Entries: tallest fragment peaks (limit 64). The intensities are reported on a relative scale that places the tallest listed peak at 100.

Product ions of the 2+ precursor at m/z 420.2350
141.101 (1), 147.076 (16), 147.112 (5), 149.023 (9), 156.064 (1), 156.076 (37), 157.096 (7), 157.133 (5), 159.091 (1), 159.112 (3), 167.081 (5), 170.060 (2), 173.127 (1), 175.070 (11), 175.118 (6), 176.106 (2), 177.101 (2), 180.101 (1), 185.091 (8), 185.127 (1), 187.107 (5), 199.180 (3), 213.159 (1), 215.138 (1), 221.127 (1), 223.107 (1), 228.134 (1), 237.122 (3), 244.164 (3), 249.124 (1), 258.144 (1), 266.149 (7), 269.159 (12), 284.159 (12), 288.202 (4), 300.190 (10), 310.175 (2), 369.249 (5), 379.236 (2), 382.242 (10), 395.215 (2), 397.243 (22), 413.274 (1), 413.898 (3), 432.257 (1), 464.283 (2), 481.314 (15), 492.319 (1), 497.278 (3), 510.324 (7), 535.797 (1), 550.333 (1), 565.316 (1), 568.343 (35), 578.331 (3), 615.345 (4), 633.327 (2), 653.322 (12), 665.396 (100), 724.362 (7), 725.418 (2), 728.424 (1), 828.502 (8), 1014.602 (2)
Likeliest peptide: SSPSVLIH (very high)
PTMs: none
Calculated mass: 838.4549 Da
Precursor error: +0.7 ppm
Bond coverage: 6 of 7
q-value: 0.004
Taxon: Homo sapiens
Measured neutral mass: 838.455 Da
Specificity: one end was not made by the enzyme
Stretches of unproven order: none
Labelled peaks: y1 = 156.076 | y2 = 269.159 | y3 = 382.242 | y4 = 481.314 | y5 = 568.343 | y6 = 665.396 | b2 = 175.070 | y5-H2O = 550.333 | a2 = 147.076 | int(SP-CO) = 157.096 | int(SV-CO) = 159.112 | int(SP-H2O) = 167.081 | int(SP) = 185.091 | int(SV) = 187.107 | int(VL) = 213.159 | int(PSV-H2O) = 266.149 | int(PSV) = 284.159 | int(SVL) = 300.190 | int(PSVL) = 397.243 | int(SVLI) = 413.274 | int(PSVLI) = 510.324

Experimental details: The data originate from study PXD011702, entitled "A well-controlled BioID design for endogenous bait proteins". The sample comes from Homo sapiens. Sample details: strain: HCT116; material: cells; treatment: doxorubicin and biotin; dose: doxorubicin 1 µM; biotin 50 µM; time: 24 h; medium: McCoy's 5A with dialyzed FBS; extract: streptavidin enrichment of biotinylated proteins. The protease here was trypsin. MS instrument: Q Exactive. Where isotope peaks gave a fragment's charge, it was converted to its singly charged m/z.